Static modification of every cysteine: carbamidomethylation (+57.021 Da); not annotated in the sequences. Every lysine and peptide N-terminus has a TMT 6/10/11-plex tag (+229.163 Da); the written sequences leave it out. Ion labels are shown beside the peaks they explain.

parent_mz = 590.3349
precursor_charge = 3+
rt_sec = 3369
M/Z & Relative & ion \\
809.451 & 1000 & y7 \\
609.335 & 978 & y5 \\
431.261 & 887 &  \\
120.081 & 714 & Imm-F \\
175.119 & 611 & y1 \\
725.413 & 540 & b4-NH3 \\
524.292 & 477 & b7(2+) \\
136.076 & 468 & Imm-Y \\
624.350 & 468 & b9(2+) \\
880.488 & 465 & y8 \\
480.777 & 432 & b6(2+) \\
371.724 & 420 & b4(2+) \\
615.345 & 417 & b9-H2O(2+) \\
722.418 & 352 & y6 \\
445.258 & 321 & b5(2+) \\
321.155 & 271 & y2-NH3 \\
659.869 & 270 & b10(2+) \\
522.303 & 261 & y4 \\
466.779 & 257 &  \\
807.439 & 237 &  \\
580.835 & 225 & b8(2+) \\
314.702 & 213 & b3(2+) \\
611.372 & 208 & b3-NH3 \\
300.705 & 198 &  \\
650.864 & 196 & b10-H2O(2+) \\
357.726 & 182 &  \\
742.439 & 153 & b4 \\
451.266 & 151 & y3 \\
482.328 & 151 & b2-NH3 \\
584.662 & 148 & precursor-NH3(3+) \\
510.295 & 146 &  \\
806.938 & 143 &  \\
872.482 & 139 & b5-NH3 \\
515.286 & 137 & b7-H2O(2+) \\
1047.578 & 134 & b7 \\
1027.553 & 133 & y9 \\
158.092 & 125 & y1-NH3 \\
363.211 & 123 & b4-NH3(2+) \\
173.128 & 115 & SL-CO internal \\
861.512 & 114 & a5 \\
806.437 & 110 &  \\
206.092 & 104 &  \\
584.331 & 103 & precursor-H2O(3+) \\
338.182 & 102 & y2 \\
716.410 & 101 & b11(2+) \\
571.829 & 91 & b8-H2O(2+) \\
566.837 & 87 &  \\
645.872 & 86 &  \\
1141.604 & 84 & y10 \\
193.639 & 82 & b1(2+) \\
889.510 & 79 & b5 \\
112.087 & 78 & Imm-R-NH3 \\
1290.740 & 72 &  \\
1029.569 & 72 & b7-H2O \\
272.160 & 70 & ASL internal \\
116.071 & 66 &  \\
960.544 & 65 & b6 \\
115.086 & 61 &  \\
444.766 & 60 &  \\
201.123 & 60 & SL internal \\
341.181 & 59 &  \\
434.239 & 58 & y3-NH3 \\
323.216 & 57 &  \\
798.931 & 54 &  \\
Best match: RLENFASLSALYR
Confidence: 99%
Not ruled out: none found
Modified residues: only the fixed ones
Theoretical neutral mass: 1767.9835 Da
Precursor mass error: -0.3 ppm
Share of listed intensity explained: 81%
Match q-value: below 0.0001
Protein: Acyl-coenzyme A diphosphatase NUDT19 (Nudt19, P11930)
Protein positions: 245-257

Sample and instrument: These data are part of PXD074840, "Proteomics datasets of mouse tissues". Species sampled: Mus musculus. Recorded for this sample: strain: C57BL/6N; sex: male and female mixed in TMT set. Enzyme: trypsin. Note that the data were acquired on Orbitrap Exploris 240 with HCD fragmentation.